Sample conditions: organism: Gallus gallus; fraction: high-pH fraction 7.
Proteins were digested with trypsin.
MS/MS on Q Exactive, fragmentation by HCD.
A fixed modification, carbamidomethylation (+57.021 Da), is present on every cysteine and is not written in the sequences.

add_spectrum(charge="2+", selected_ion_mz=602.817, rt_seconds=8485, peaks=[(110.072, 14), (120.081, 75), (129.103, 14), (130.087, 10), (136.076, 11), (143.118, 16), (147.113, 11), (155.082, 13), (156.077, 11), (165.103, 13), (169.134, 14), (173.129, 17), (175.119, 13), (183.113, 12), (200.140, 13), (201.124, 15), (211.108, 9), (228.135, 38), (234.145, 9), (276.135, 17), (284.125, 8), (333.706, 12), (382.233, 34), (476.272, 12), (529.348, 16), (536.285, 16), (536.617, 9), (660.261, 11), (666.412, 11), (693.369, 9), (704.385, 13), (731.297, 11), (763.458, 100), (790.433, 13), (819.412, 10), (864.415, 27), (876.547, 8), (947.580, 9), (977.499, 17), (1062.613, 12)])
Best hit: LNICDIIESK
Chance of being right: 99%
Backbone bonds with an ion: 6 of 9
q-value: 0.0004
From protein: CASP8-associated protein 2 (CASP8AP2, A0A8V0XIV3)
Protein positions: 1201-1210
Precursor neutral mass: 1203.619 Da
Order taken from the database: L1-N2, D5-I6, I7-E8
Ion assignments:
mz,ion
129.10,y1-H2O
130.09,y1-NH3
147.11,y1
200.14,a2
211.11,b2-NH3
228.14,b2
234.15,y2
476.27,y4
704.39,y6
864.42,y7
977.50,y8